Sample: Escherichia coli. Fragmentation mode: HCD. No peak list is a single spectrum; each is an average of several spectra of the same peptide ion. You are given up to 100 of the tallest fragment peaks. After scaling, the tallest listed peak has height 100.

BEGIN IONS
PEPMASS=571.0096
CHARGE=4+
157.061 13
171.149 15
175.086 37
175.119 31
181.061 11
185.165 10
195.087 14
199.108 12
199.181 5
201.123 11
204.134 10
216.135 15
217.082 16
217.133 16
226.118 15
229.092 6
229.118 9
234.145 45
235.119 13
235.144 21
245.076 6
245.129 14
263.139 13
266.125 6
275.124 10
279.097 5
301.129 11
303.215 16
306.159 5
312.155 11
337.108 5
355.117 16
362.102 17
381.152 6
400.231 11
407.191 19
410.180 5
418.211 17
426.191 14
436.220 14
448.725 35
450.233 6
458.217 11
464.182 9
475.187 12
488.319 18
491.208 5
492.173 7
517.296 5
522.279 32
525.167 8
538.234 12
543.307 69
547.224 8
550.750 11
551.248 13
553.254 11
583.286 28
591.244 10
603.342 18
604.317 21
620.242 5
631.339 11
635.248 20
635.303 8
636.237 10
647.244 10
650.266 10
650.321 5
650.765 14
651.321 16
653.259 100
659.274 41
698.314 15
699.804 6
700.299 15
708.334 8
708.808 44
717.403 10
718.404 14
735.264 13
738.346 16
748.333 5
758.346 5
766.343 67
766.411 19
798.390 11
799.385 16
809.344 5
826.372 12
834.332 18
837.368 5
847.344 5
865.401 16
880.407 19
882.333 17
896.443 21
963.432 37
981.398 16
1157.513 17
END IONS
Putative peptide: KYDMDLVVC(cam)GHHQDFW(ox)SK
Reliability: 99%
PTMs: carbamidomethylation on C9 and oxidation on W16; Theoretical neutral mass: 2280.0092 Da; Explained intensity: 42%; Protein match: Universal stress protein A (uspA, P0AED0); Organism: Escherichia coli; Stretches of unproven order: K1-D3, S17-K18
Identified fragments: [(216.135, "y2-H2O"), (234.145, "y2"), (355.117, "int C(cam)GH"), (362.102, "int DMD"), (381.152, "int HQD"), (407.191, "b3"), (418.211, "y3-H2O"), (436.220, "y3"), (475.187, "int DMDL"), (492.173, "int C(cam)GHH"), (525.167, "int YDMD"), (538.234, "b4"), (550.750, "y8²⁺"), (551.248, "y8²⁺ M+1"), (583.286, "y4"), (635.248, "b5-H2O"), (636.237, "b5-NH3"), (650.266, "y10-H2O²⁺"), (650.765, "y10-NH3²⁺"), (653.259, "b5"), (659.274, "y10²⁺"), (698.314, "y5"), (699.804, "y11-H2O²⁺"), (700.299, "y11-NH3²⁺"), (708.808, "y11²⁺"), (738.346, "a6"), (748.333, "b6-H2O"), (758.346, "y12²⁺"), (766.343, "b6"), (809.344, "y6-NH3"), (826.372, "y6"), (963.432, "y7"), (1157.513, "y9")]